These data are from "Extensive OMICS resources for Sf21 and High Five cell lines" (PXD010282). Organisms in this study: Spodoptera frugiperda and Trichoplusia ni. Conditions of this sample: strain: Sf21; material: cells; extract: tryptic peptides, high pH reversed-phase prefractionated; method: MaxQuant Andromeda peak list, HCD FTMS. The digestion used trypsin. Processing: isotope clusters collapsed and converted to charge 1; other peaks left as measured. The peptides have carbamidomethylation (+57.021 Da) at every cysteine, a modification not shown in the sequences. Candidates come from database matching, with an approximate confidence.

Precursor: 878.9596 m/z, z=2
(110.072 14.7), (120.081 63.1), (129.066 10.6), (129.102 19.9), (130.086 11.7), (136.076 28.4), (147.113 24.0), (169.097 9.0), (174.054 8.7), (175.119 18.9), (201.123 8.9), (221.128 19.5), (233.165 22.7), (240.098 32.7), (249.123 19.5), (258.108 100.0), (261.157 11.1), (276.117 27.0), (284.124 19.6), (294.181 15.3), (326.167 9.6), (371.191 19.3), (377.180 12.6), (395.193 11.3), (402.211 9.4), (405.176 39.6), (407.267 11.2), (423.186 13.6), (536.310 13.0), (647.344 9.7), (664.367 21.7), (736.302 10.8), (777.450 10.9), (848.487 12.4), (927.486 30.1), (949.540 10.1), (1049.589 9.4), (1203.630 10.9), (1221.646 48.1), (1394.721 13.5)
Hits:
* SSTFIGNTTAIQELFK - high
Mods: none | Monoisotopic mass: 1755.9043 Da | Precursor mass error: +0.2 ppm | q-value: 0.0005 | Order not fixed by the main ion series: S1-T3, G6-T8
Ions assigned:
- y1, 147.113
- y2, 294.181
- y3, 407.267
- y4, 536.310
- y5, 664.367
- y6, 777.450
- y7, 848.487
- y8, 949.540
- y11, 1221.646
- b3, 276.117
- b4, 423.186
- y1-H2O, 129.102
- y1-NH3, 130.086
- y5-NH3, 647.344
- y11-H2O, 1203.630
- b3-H2O, 258.108
- b4-H2O, 405.176
- a4, 395.193
- int(TF-CO), 221.128
- int(FI-CO), 233.165
- int(TF), 249.123
- int(FI), 261.157
- int(IQE), 371.191
- F immonium, 120.081